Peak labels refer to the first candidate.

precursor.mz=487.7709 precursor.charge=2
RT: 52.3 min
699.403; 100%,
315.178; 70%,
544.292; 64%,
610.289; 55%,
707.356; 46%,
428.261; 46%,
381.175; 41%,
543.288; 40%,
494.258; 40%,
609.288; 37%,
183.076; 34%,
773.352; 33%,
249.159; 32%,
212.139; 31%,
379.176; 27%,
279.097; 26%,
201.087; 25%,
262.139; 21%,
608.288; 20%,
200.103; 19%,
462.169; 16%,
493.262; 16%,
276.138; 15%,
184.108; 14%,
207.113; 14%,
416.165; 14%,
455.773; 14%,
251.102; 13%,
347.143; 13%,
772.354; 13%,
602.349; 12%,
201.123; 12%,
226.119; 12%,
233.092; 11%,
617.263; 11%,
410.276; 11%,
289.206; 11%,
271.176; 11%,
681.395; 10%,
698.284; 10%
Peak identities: y(2) +DK 262.14; y(6) 602.35; y(7) +P 699.40; b(2) +M[+15.9949]K 276.14; y(7)-H2O 681.40; b(2)-CH4SO 212.14; p-CH4SO++ 455.77
Top hit: M[+15.9949]KPGLGIDK, 99%
Modifications: oxidation on M1 | Calculated monoisotopic mass: 973.5267 Da | Matched intensity: 19% | Backbone bonds with an ion: 3 of 8 | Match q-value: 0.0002 | Protein's organism: Chlorobaculum tepidum | Neutral mass: 973.527 Da

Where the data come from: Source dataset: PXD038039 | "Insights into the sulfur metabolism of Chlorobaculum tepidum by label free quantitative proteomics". Taxon: Chlorobaculum tepidum TLS. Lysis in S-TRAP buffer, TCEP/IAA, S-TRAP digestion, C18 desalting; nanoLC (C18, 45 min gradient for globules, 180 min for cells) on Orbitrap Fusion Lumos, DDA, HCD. The sample: material: whole cell lysate; time: 20 hours post incubation. The digest was prepared with trypsin. Fragmentation by HCD.